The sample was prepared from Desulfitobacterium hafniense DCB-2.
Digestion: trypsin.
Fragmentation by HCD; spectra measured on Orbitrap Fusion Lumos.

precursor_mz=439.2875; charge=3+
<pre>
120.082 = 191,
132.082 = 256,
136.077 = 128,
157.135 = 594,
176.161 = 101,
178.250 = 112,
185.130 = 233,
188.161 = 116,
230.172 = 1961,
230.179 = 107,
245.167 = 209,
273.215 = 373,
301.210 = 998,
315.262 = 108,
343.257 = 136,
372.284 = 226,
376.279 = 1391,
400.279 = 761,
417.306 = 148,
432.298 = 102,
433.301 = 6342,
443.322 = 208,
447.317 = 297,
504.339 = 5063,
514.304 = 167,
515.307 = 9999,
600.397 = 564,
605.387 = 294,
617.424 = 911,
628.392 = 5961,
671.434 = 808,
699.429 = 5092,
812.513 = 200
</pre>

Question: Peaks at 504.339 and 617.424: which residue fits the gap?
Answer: Here the gap is 113.085, a match for leucine or isoleucine (L/I) with its residue mass of 113.084.

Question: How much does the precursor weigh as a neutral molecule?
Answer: Using (m/z − 1.00728) × 3, the mass is 1314.841 Da.

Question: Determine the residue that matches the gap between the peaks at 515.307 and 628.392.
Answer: Difference 113.085, in line with leucine or isoleucine (L/I) (residue mass 113.084).

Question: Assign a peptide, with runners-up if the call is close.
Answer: [+229.1629]-AVDLALAGK[+229.1629] (prob. 99%)

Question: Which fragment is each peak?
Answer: int LA-CO = 157.135 | int LA = 185.130 | whole tag = 230.172 | a1 = 273.215 | b1 = 301.210 | a2 = 372.284 | y1 = 376.279 | b2 = 400.279 | y2 = 433.301 | y3 = 504.339 | b3 = 515.307 | y4-NH3 = 600.397 | y4 = 617.424 | b4 = 628.392 | y5-NH3 = 671.434 | b5 = 699.429 | b6 = 812.513

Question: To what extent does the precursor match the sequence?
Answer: Error +9.9 ppm vs. calculated m/z 439.2832.

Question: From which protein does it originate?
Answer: Methyl-accepting chemotaxis sensory transducer (Dhaf_1373, B8G2B1), residues 133 to 141.

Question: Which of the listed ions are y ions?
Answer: y1, y2, y3 and y4.